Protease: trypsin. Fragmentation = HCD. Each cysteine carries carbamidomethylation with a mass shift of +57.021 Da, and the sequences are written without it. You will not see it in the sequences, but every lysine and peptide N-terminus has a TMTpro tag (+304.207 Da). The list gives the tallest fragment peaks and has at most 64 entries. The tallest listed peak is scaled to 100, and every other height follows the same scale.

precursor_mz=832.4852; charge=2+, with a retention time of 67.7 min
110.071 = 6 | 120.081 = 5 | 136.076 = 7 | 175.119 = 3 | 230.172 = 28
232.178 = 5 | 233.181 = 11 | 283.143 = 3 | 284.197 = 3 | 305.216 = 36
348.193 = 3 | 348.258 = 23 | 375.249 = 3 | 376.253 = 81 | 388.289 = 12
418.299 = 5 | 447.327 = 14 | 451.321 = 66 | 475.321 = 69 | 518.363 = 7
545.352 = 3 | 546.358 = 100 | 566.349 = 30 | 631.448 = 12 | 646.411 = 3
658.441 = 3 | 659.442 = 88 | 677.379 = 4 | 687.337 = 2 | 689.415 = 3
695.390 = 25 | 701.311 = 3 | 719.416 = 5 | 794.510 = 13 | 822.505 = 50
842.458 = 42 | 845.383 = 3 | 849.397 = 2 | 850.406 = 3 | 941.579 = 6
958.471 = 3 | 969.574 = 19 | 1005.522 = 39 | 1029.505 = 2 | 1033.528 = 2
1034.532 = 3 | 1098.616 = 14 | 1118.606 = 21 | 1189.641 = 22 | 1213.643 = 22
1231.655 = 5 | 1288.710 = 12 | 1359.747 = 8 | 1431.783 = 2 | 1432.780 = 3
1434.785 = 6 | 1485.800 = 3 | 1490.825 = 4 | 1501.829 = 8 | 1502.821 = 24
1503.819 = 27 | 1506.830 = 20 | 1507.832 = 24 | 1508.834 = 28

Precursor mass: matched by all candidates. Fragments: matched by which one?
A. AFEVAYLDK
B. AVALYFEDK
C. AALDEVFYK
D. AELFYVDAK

Best fit: B
b and y ions that find a matching peak: 6 for A, 16 for B, 4 for C and 4 for D.

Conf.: 99%
Fragment annotation: 120.08 [immonium F]; 136.08 [immonium Y]; 284.20 [int(VAL)]; 305.22 [whole tag]; 348.19 [int(ALY)]; 348.26 [a1]; 376.25 [b1]; 447.33 [a2]; 451.32 [y1]; 475.32 [b2]; 518.36 [a3]; 546.36 [b3]; 566.35 [y2]; 631.45 [a4]; 659.44 [b4]; 677.38 [y3-H2O]; 695.39 [y3]; 794.51 [a5]; 822.51 [b5]; 842.46 [y4]; 941.58 [a6]; 969.57 [b6]; 1005.52 [y5]; 1098.62 [b7]; 1118.61 [y6]; 1189.64 [y7]; 1213.64 [b8]; 1288.71 [y8]